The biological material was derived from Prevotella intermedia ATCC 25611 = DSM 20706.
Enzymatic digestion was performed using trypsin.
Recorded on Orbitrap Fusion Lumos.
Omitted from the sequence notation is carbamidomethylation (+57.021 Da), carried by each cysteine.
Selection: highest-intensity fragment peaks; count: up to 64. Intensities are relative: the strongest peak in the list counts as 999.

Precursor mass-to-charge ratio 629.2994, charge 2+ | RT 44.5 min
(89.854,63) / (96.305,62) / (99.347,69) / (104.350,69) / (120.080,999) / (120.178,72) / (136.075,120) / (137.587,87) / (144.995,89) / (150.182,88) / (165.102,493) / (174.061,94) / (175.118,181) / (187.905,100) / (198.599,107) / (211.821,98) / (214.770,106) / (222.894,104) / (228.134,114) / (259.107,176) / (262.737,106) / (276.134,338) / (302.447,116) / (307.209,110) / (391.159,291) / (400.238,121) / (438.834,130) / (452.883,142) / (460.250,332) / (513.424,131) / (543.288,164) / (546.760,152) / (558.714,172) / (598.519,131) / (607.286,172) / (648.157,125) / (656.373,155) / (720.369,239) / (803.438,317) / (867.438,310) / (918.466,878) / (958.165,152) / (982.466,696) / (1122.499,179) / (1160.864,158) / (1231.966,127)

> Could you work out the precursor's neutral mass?
1256.584 Da. Working: subtract the proton mass 1.00728 from the m/z, then multiply by 2.

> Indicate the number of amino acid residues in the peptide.
Length: 10 residues.

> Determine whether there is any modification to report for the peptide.
Yes, this peptide carries oxidation on M6.

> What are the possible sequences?
FQDFLM(+15.99)GEVR
P(correct): 99%

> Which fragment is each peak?
ion	m/z
Imm-F	120.080
y1+	175.118
b2-NH3+	259.107
b2+	276.134
b3+	391.159
y4+	460.250
y5-CH4SO+	543.288
y9-H2O++	546.760
y5+	607.286
y6-CH4SO+	656.373
y6+	720.369
y7-CH4SO+	803.438
y7+	867.438
y8-CH4SO+	918.466
y8+	982.466

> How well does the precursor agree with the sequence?
The calculated value is m/z 629.3003, and the resulting error is -1.4 ppm.

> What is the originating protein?
Pyruvate:ferredoxin (Flavodoxin) oxidoreductase (nifJ, A0A2M8TLQ2), residues 1137 to 1146; it is shared, with other genes numbering 2.

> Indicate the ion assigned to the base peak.
Ion Imm-F is the peak at m/z 120.080: the immonium ion of phenylalanine.

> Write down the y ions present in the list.
y1, y4, y5, y6, y7 and y8.